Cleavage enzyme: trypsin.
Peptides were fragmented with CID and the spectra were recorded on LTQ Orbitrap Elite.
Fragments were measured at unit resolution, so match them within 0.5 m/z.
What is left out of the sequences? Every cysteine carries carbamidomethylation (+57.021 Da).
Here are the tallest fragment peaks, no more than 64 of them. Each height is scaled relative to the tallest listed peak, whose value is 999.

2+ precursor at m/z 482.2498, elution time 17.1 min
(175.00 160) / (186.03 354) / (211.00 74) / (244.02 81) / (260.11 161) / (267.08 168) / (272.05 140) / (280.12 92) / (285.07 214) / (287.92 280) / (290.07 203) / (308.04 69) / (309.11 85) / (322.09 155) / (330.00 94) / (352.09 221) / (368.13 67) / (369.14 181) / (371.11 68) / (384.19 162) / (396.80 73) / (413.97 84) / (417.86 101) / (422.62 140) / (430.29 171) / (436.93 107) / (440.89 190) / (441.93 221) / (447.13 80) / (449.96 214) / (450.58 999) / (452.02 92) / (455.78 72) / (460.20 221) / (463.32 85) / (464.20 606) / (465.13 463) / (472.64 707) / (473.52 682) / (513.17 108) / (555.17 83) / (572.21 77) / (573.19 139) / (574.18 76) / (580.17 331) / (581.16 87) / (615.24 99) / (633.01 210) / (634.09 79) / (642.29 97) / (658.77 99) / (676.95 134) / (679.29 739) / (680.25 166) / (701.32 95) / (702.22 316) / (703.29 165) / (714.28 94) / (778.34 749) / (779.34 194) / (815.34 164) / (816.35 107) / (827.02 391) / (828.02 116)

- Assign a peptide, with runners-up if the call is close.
  GKVVEEM[Oxidation]R, high, 99%

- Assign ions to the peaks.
  y1 +R at 175.00; y2 +M[Oxidation] at 322.09; y4 +EE at 580.17; y5 +V at 679.29; y6 +V at 778.34; b2 +GK at 186.03; b3 +V at 285.07; b4 +V at 384.19; b5 +E at 513.17; b6 +E at 642.29; b3-H2O at 267.08; y4 13C at 581.16; y5 13C at 680.25; y6 13C at 779.34

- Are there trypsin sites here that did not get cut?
  Count: 1. Location: after K2.

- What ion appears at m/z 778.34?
  The peak at m/z 778.34 comes from y6, that is, the last 6 residues (VVEEMR), charge 1+.

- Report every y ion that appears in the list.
  y1, y2, y4, y5 and y6.

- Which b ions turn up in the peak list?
  b2, b3, b4, b5 and b6.